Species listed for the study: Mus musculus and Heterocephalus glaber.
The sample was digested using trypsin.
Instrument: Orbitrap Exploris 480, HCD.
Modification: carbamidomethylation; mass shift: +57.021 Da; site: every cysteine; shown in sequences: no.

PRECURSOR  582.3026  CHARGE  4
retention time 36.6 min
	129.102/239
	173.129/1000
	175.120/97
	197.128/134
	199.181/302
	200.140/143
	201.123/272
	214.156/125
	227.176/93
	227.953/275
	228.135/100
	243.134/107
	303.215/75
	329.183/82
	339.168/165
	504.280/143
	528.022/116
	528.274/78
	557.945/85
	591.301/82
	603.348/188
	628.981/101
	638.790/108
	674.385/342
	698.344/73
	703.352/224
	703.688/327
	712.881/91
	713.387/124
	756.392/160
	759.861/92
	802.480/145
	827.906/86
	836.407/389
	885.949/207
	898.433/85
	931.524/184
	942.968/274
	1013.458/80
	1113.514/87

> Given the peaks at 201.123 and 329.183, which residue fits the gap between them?
The gap comes to 128.060. The residue that fits is glutamine (Q), residue mass 128.059.

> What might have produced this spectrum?
TVQLNVCSHEQVEKAVETVR
Estimated probability: 99%
Other contenders: none

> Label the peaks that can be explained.
175.120 = y1, 504.280 = y4, 603.348 = y5, 674.385 = y6, 802.480 = y7, 931.524 = y8, 712.881 = y12^2, 756.392 = y13^2, 836.407 = y14^2, 557.945 = y14^3, 885.949 = y15^2, 942.968 = y16^2, 628.981 = y16^3, 201.123 = b2, 329.183 = b3, 698.344 = b12^2, 827.906 = y14-NH3^2, 173.129 = a2, 200.140 = internal KA, 228.135 = internal VQ, 713.387 = y12^2+i

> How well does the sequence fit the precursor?
A theoretical m/z of 582.3009 puts the error at +2.8 ppm.